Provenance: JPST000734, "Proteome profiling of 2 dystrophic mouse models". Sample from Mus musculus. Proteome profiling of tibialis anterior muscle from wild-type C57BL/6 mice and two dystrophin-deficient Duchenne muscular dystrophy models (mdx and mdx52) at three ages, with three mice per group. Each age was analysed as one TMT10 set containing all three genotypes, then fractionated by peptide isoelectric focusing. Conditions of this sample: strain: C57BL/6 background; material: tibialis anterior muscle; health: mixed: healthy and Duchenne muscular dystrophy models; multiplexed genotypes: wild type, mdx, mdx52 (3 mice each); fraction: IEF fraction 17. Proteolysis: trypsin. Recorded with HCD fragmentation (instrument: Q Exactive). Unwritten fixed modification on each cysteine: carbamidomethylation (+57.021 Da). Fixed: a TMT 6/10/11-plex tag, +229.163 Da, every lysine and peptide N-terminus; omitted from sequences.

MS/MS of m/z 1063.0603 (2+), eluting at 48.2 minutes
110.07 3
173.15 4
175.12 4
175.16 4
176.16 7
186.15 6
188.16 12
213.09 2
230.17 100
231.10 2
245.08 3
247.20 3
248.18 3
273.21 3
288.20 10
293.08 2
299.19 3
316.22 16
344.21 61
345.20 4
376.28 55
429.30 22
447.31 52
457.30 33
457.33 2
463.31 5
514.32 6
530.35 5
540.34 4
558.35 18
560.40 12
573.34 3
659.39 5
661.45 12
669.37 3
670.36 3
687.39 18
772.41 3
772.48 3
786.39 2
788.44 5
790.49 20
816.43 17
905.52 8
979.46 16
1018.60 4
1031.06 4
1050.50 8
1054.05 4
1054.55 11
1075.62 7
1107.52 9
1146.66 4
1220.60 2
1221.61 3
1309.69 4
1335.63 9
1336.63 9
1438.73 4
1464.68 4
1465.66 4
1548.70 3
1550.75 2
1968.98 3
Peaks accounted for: 376.28 (y1); 447.31 (y2); 560.40 (y3); 661.45 (y4); 790.49 (y5); 905.52 (y6); 1018.60 (y7); 1075.62 (y8); 1146.66 (y9); 1309.69 (y10); 1438.73 (y11); 344.21 (b1); 457.30 (b2); 558.35 (b3); 687.39 (b4); 816.43 (b5); 979.46 (b6); 1050.50 (b7); 1107.52 (b8); 1220.60 (b9); 1335.63 (b10); 1464.68 (b11); 772.48 (y5-H2O); 1550.75 (y12-NH3); 540.34 (b3-H2O); 669.37 (b4-H2O); 670.36 (b4-NH3); 1548.70 (b12-NH3); 316.22 (a1); 429.30 (a2); 530.35 (a3); 659.39 (a4); 788.44 (a5); 1054.05 (prec-H2O^2); 1054.55 (prec-NH3^2); 213.09 (internal-TE-H2O); 231.10 (internal-TE); 245.08 (internal-DE); 293.08 (internal-EM[Dioxidation]); 230.17 (intact tag); 1336.63 (b10 iso1)
Leading candidate: NLTEEM[Dioxidation]AGLDETIAK - strong
Mods: dioxidation on M6
Calculated mass: 2124.1026 Da
Precursor mass error: +1.6 ppm
Explained intensity: 85%
Bonds covered: 14 of 14
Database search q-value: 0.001
Order not shown by the fragments: none